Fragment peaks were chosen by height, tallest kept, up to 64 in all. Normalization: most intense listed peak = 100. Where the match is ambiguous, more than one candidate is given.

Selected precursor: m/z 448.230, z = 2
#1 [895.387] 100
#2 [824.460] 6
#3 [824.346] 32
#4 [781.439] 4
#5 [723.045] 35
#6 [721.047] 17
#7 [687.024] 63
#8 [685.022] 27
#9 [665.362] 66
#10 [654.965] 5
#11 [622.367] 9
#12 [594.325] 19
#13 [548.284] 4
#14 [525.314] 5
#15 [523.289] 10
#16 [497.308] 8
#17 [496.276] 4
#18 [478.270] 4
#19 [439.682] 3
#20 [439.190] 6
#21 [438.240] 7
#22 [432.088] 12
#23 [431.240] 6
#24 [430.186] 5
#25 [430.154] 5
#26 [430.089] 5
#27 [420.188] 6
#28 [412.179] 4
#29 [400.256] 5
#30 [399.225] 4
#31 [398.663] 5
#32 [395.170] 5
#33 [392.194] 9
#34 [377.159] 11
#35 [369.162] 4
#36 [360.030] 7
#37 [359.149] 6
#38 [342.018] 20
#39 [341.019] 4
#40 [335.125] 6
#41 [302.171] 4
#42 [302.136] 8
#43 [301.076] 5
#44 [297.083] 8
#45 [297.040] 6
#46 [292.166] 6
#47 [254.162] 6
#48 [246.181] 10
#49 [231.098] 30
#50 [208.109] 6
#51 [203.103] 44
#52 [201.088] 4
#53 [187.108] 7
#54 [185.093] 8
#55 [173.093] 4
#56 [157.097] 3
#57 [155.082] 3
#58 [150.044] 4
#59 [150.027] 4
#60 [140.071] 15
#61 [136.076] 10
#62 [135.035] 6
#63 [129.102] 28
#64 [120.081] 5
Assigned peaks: {"246.181": "y2 +KV", "523.289": "y5 +GGY", "594.325": "y6 +A", "665.362": "y7 +A", "231.098": "b2 +TE", "302.136": "b3 +A", "412.179": "b5-H2O", "203.103": "a2", "136.076": "imm. Y"}
Peptide: TEAAGGYKV
Probability: 99%
Also possible: none in contention
Mods: none
Chemical formula: C39H62N10O14
Monoisotopic mass: 894.4447 Da
Share of listed intensity explained: 25%
Bond coverage: 4 of 8
Observed mass: 894.445 Da
Stretches of unproven order: T1-E2, G5-Y7, K8-V9

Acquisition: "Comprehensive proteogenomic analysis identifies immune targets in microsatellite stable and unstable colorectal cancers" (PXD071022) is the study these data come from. The sample comes from Homo sapiens. Conditions of this sample: material: primary tumor tissue (large intestine); clinical group: mucinous adenocarcinoma; extract: HLA class I peptides (W6/32 immunoprecipitation). There was no protease digestion in this experiment. The spectra were recorded on Orbitrap Ascend.